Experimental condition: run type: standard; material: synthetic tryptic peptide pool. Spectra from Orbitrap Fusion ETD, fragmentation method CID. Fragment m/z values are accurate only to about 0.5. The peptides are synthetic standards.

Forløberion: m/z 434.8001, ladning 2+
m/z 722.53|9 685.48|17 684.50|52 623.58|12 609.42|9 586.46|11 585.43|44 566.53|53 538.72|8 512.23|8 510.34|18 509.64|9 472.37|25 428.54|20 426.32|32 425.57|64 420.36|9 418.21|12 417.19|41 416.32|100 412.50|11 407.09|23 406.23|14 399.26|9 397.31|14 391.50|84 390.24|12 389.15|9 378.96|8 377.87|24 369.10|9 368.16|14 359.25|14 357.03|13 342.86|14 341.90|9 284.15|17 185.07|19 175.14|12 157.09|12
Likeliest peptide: SPVLLVIK
Chance of being right: 0.99
PTMs: none; Elemental formula: C42H77N9O10; Monoisotopic mass: 867.5793 Da; Share of listed intensity explained: 47%; Bond coverage: 7 of 7; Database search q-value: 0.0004; Precursor neutral mass: 867.586 Da
Fragment annotation:
157.09 → a2
185.07 → b2
284.15 → b3
342.86 → y6++
359.25 → y3
391.50 → y7++
397.31 → b4
425.57 → prec-H2O++
472.37 → y4
510.34 → b5
585.43 → y5
586.46 → y5 isotope
609.42 → b6
684.50 → y6
685.48 → y6 isotope
722.53 → b7